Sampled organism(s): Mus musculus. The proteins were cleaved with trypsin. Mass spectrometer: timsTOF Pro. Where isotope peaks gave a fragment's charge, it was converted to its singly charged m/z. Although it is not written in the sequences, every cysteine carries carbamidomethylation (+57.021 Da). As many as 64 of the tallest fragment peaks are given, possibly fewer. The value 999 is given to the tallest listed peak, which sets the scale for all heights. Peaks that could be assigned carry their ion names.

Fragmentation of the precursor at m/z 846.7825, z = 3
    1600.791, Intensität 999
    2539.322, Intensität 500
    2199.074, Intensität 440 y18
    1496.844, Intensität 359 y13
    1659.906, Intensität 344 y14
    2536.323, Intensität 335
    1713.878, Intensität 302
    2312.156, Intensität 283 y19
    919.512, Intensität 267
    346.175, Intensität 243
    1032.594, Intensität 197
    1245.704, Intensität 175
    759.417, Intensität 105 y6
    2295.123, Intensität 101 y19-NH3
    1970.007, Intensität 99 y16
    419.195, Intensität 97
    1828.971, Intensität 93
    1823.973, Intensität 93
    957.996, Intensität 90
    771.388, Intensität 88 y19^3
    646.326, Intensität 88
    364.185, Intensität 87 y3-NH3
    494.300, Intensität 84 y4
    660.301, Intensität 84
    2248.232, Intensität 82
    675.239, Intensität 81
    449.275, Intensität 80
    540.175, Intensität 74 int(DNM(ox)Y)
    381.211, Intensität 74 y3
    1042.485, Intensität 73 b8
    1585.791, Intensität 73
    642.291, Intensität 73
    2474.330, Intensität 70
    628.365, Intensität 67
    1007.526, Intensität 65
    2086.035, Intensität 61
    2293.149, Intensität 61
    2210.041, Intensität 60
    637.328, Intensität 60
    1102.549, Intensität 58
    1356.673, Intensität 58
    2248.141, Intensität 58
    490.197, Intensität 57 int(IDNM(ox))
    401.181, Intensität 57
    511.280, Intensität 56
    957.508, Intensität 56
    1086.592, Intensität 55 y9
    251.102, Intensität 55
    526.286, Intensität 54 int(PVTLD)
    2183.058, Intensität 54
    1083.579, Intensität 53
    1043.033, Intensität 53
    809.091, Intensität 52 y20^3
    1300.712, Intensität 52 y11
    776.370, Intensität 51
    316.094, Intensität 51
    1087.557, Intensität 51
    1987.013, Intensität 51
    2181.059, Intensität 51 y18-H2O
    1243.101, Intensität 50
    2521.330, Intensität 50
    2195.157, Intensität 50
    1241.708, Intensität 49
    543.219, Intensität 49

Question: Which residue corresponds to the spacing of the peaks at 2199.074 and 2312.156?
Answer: It works out to 113.082, which fits leucine or isoleucine (L/I) (residue mass 113.084).

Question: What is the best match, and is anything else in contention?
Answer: IIIDNM(ox)YYPVTLDVLHQIFSK
Est. probability: 0.99